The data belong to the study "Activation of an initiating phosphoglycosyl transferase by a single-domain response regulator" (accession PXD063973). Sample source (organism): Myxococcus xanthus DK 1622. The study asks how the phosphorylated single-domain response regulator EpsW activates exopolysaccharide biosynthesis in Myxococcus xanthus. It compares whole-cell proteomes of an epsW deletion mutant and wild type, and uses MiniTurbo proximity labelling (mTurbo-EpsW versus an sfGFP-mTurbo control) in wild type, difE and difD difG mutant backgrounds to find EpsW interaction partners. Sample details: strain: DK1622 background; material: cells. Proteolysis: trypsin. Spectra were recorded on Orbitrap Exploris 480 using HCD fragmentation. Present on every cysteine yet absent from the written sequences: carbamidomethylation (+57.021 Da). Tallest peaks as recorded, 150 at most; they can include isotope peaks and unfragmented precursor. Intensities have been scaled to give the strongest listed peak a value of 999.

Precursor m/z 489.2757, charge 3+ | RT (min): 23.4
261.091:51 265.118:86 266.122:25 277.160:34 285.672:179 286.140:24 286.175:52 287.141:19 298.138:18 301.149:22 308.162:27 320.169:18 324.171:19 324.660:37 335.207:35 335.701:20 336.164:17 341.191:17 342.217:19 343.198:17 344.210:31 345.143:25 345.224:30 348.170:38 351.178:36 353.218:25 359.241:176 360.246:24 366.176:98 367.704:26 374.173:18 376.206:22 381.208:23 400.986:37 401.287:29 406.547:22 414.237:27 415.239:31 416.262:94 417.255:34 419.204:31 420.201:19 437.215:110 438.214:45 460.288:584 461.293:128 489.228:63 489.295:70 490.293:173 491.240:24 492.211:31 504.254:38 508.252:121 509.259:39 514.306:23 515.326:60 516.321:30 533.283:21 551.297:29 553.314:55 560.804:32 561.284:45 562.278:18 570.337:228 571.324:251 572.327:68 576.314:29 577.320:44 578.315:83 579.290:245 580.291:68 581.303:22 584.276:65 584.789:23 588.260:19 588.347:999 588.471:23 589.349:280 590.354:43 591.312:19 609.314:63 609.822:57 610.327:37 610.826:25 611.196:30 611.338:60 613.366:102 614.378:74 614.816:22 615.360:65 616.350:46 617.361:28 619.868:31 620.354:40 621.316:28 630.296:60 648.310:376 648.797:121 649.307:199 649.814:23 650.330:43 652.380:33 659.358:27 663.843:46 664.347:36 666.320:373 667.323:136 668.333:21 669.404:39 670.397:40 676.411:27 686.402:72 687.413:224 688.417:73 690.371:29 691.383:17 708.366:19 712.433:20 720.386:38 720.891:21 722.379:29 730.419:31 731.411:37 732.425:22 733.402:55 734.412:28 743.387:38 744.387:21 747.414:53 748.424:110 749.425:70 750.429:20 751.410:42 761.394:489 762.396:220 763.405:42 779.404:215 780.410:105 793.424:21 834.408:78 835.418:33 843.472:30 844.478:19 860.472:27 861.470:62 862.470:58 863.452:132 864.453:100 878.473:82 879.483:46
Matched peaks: 359.241 is y3; 460.288 is y4; 588.347 is y5; 687.413 is y6; 344.210 is y6++; 366.176 is b3; 437.215 is b4; 508.252 is b5; 579.290 is b6; 666.320 is b7; 779.404 is b8; 878.473 is b9; 342.217 is y3-NH3; 570.337 is y5-H2O; 571.324 is y5-NH3; 285.672 is y5-H2O++; 669.404 is y6-H2O; 335.207 is y6-H2O++; 335.701 is y6-NH3++; 348.170 is b3-H2O; 419.204 is b4-H2O; 648.310 is b7-H2O; 324.660 is b7-H2O++; 761.394 is b8-H2O; 551.297 is a6; 751.410 is a8; 286.175 is TLA internal; 301.149 is AAAS internal; 343.198 is QTL internal; 351.178 is HAAA internal; 414.237 is QTLA internal; 360.246 is y3 iso1; 438.214 is b4 iso1; 461.293 is y4 iso1; 509.259 is b5 iso1; 572.327 is y5-NH3 iso1; 580.291 is b6 iso1; 589.349 is y5 iso1; 590.354 is y5 iso2; 649.307 is b7-H2O iso1; 667.323 is b7 iso1; 668.333 is b7 iso2; 688.417 is y6 iso1; 762.396 is b8-H2O iso1; 763.405 is b8-H2O iso2; 780.410 is b8 iso1; 879.483 is b9 iso1
Best candidate: EVHAAASLVQTLAR (99%)
Mods: none; Calculated mass: 1464.8049 Da; Cleavages seen: 9 of 13; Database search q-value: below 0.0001; Protein: Polyketide synthase type I (MXAN_4300, Q1D4E8); Residues: 928-941; Protein's organism: Myxococcus xanthus; Observed mass: 1464.805 Da; Stretches of unproven order: E1-H3, L12-R14